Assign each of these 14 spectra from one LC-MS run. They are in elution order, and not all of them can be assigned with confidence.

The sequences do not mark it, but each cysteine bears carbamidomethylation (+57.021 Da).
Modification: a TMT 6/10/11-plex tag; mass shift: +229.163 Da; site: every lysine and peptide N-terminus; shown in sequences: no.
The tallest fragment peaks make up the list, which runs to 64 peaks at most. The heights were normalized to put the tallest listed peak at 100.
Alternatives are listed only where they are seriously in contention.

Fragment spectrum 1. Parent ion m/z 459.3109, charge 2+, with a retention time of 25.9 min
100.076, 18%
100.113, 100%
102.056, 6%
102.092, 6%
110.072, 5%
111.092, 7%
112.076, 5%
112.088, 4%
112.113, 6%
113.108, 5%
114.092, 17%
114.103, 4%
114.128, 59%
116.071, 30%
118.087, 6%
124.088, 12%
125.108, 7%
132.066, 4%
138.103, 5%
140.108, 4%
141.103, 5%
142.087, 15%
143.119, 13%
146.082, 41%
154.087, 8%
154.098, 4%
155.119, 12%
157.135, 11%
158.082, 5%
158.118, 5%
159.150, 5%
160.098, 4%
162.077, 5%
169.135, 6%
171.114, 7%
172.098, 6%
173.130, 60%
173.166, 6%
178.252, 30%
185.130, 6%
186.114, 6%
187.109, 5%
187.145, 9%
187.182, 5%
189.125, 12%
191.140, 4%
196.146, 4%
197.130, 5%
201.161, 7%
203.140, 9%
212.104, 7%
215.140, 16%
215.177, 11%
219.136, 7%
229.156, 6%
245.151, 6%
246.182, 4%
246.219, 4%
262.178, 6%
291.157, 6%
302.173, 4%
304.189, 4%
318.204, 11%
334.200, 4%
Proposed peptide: no peptide assigned

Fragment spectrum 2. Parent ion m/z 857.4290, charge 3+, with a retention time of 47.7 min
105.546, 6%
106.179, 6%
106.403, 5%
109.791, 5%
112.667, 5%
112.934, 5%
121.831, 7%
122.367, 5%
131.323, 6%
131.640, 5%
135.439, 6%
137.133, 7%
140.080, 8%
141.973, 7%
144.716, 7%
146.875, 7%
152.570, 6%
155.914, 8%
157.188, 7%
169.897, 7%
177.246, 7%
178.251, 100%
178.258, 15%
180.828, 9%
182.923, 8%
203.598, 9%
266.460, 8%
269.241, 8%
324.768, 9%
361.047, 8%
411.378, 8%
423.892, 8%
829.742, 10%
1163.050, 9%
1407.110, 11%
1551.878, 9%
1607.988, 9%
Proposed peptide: unassigned

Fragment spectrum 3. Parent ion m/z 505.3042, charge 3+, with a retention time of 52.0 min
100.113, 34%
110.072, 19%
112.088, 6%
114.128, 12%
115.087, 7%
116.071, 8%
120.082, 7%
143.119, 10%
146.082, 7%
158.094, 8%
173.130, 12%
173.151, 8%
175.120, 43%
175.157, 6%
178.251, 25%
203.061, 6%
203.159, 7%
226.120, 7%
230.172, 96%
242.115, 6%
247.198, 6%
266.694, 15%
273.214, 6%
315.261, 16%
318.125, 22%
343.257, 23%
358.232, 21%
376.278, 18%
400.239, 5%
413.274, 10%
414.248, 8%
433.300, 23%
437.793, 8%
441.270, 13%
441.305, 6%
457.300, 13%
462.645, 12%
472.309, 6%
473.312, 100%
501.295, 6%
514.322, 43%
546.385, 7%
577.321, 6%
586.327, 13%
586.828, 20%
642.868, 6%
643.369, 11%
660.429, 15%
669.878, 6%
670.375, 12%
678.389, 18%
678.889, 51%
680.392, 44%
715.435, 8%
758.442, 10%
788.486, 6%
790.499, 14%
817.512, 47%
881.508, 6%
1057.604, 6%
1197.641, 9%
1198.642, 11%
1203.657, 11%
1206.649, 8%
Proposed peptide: LNGPQGGEKR (confidence 0.70)
Peak labels: R-NH3 immonium (112.09), y1-NH3 (158.09), y1 (175.12), whole tag (230.17), y2^2 (266.69), a1 (315.26), b1 (343.26), b2 (457.30), b3 (514.32), y9-H2O^2 (577.32), y9^2 (586.33), y5-NH3 (758.44), y8 (1057.60)

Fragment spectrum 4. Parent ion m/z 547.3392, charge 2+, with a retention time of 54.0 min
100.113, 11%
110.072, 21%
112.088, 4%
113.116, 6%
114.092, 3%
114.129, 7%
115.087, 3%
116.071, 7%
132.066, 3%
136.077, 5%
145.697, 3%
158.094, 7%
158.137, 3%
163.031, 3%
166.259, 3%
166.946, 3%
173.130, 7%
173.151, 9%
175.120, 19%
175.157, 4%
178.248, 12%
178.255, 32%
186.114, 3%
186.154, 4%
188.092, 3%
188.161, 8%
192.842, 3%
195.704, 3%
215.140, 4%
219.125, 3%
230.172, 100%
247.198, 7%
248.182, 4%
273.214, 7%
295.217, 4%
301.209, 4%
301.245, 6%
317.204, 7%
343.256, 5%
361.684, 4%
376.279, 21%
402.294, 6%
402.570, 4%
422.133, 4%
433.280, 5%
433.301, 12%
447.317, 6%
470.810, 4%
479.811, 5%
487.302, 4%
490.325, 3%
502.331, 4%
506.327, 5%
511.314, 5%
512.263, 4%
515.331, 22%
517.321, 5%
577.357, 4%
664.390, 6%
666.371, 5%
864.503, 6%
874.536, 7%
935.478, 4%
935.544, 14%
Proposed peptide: SISSGGK (confidence 0.90)
PTMs: only the fixed ones
Precursor error: +8.6 ppm
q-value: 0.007
Source protein: DNA mismatch repair protein MutS (mutS, Q24X61)
Residues: 436-442
Protein's organism: Desulfitobacterium hafniense
Stretches of unproven order: none
Peak labels: whole tag (230.17), b1 (317.20), y1 (376.28), a2 (402.29), y2 (433.30), y3 (490.33), b3 (517.32), y4 (577.36), y5 (664.39)

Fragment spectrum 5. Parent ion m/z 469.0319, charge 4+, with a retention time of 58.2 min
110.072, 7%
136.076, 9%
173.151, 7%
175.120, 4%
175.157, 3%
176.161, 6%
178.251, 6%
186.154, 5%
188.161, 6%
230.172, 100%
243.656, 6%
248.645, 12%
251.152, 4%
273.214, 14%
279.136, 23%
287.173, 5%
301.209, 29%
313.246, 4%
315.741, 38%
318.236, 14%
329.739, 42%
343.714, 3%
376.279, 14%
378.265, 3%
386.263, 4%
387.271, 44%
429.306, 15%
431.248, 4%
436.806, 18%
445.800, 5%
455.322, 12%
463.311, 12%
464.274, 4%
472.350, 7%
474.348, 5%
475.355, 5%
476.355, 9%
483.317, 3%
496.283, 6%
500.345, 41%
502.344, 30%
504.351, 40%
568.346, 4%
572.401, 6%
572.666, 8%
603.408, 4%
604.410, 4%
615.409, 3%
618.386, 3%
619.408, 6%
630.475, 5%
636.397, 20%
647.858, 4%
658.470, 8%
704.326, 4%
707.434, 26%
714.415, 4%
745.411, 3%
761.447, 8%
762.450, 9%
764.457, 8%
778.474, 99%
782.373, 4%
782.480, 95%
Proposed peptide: none found

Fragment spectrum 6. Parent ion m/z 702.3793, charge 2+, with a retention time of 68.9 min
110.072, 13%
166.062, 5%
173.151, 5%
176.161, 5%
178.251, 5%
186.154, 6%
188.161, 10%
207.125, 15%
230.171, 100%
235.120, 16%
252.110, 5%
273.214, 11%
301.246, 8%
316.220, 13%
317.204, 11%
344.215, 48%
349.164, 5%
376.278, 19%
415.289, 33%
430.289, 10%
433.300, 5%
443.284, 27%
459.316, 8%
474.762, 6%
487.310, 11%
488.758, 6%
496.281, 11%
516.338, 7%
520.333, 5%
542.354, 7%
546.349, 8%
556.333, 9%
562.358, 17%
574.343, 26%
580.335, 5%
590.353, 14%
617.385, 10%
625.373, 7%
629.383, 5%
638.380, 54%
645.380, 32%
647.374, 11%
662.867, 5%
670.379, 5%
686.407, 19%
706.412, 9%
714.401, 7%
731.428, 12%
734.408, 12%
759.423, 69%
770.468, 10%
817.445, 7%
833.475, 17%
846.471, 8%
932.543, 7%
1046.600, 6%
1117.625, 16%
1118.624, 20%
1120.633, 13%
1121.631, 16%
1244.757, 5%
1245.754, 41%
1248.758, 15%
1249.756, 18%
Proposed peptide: NVFGSM[+15.9949]M[+15.9949]K (confidence 0.80)
Peak labels: whole tag (230.17), a1 (316.22), b1 (344.22), y1 (376.28), a2 (415.29), b2 (443.28), y2-CH4SO (459.32), a3 (562.36), b3 (590.35), b4 (647.37), precursor-CH4SO^2 (670.38), a5 (706.41), b5 (734.41), b6-CH4SO (817.45)

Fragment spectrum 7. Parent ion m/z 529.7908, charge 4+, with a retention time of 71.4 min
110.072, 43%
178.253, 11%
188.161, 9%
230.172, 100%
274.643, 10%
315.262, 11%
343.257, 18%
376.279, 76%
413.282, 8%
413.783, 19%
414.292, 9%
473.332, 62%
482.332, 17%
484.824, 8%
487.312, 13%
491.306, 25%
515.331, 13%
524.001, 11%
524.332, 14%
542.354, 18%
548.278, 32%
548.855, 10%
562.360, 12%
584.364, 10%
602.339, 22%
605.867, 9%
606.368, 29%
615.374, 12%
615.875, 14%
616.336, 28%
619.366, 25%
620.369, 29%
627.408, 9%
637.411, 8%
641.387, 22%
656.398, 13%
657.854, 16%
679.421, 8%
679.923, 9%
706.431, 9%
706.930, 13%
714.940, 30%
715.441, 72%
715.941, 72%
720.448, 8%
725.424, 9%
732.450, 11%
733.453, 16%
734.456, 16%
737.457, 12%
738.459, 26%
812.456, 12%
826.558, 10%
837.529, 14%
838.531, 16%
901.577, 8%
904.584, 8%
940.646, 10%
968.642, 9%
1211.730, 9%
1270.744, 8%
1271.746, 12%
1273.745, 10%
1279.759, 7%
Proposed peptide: no reliable match

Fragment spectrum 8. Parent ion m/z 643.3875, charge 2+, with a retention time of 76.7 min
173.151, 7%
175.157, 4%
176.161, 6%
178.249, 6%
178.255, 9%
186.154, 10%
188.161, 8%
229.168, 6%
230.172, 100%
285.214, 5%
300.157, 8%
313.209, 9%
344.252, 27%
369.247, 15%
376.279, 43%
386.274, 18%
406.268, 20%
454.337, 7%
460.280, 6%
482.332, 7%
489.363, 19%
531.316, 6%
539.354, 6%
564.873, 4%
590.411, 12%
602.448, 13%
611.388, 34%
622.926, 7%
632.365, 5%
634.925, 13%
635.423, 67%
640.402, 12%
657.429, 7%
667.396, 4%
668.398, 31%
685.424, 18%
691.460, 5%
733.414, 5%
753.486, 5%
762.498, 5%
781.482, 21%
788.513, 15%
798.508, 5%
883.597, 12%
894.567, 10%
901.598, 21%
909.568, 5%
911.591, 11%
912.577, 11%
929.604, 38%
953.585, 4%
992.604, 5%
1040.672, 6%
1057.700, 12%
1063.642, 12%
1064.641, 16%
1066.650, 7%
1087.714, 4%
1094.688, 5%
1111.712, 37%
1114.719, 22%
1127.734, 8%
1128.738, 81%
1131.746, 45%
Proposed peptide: M[+15.9949]FATTLK (confidence 0.90)
PTMs: oxidation on M1
Precursor error: +6.8 ppm
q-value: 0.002
Source protein: Probable lipid II flippase MurJ (murJ, B8FUP7)
Residues: 444-450
Protein's organism: Desulfitobacterium hafniense
Stretches of unproven order: none
Peak labels: whole tag (230.17), y1 (376.28), b2-CH4SO (460.28), y2 (489.36), b3-CH4SO (531.32), y3 (590.41), precursor-CH4SO^2 (611.39), b4-CH4SO (632.37), y4 (691.46), b5-CH4SO (733.41), y5 (762.50), y6 (909.57)

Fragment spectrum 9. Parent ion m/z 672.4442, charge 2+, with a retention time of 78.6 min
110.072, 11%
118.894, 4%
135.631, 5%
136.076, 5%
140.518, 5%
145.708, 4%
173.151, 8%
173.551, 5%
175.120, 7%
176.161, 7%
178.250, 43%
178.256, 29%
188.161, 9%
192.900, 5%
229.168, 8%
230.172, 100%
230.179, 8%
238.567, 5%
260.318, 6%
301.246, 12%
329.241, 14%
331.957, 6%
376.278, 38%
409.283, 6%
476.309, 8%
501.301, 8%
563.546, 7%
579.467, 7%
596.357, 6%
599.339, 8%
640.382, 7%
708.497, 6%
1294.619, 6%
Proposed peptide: no confident match

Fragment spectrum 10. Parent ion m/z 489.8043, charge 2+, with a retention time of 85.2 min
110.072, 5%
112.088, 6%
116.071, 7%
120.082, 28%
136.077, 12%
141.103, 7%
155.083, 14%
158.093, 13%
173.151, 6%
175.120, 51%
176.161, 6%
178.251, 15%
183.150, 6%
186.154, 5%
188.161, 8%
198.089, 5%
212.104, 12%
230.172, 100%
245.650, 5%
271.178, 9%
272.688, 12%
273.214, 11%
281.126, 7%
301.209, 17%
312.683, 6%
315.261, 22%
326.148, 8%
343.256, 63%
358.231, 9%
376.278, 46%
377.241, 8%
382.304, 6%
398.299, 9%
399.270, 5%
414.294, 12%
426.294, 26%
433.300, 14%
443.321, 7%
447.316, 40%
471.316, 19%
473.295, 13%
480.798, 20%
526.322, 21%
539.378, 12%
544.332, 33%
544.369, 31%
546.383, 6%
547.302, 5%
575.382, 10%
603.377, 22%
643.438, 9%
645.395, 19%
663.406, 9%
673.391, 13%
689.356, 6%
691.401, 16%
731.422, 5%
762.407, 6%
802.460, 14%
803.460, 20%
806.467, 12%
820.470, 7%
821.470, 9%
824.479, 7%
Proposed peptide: AVGSFLR (confidence 0.60)
Peak labels: R-NH3 immonium (112.09), F immonium (120.08), y1-NH3 (158.09), y1 (175.12), whole tag (230.17), y2-NH3 (271.18), a1 (273.21), b1 (301.21), precursor-H2O^2 (480.80), b4-H2O (526.32), b4 (544.33), a5 (663.41), b5-H2O (673.39), b5 (691.40)

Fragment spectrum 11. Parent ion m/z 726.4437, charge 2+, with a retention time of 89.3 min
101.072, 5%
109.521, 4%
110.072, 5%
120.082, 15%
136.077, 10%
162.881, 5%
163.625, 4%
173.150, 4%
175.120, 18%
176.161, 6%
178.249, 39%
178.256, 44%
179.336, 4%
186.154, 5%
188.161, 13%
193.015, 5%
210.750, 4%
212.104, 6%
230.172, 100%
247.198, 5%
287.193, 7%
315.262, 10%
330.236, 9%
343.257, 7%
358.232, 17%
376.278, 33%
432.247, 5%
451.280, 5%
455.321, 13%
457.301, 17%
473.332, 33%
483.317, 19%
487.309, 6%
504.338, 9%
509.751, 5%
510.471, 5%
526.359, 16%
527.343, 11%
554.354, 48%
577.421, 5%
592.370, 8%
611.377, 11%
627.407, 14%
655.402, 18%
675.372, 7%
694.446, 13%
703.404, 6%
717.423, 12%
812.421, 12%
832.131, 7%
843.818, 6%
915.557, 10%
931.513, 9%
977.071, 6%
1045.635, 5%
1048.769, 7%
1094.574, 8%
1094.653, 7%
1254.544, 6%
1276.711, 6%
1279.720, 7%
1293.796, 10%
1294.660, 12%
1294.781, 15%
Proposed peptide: no peptide assigned

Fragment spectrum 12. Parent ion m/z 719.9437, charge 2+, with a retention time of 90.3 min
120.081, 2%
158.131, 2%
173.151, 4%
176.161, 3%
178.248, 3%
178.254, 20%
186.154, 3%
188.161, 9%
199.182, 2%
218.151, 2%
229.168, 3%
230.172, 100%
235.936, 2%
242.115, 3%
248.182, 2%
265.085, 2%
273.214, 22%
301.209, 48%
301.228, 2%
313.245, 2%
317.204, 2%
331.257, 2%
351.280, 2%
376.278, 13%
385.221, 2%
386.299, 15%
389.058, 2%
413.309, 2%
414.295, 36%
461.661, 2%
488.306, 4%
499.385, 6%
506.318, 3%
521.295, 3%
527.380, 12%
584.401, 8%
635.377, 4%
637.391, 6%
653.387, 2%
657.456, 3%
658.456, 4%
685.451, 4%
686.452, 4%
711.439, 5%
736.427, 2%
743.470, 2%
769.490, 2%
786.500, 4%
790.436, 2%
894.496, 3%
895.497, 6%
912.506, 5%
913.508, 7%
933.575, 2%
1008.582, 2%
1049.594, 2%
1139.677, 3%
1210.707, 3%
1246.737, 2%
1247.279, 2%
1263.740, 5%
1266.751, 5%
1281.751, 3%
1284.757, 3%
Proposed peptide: no peptide assigned

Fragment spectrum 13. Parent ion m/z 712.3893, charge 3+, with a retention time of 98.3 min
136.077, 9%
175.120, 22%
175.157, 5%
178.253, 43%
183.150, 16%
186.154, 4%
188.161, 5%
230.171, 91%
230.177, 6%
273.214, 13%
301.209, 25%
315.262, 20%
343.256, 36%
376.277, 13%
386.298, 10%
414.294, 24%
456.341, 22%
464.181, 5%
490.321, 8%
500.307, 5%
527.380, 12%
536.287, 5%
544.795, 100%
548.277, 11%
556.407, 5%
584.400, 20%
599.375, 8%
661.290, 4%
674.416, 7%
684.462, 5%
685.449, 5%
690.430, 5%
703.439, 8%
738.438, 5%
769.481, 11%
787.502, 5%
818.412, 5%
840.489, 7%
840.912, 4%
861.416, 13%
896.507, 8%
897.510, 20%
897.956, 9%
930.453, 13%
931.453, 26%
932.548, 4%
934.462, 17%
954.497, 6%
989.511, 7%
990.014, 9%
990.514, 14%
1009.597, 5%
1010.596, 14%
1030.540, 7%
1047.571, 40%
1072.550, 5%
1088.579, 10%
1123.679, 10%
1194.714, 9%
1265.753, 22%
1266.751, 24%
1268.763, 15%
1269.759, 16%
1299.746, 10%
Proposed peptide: unknown

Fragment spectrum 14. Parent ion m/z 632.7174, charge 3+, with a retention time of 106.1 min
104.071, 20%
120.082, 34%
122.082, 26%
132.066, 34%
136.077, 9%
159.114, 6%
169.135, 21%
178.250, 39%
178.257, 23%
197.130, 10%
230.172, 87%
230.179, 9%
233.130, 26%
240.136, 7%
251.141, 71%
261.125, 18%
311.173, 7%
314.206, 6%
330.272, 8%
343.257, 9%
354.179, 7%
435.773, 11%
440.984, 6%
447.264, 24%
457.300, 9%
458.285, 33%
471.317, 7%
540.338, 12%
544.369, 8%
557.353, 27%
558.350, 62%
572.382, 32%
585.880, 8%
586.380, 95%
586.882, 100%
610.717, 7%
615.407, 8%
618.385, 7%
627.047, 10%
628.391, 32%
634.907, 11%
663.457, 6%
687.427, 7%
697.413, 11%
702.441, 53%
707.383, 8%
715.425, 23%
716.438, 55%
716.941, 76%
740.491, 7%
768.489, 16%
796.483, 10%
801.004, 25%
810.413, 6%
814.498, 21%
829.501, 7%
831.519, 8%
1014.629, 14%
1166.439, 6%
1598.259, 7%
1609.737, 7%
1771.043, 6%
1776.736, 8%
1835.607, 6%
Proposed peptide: no reliable match

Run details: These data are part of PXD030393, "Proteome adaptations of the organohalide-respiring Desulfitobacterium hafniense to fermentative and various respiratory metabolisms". Species sampled: Desulfitobacterium hafniense DCB-2. Sample conditions: strain: DCB-2; material: cells; extract: OFF-Gel peptide fraction; fraction: 12. Protease for the digest: trypsin. For these measurements the instrument was Orbitrap Fusion Lumos and fragmentation was done by HCD.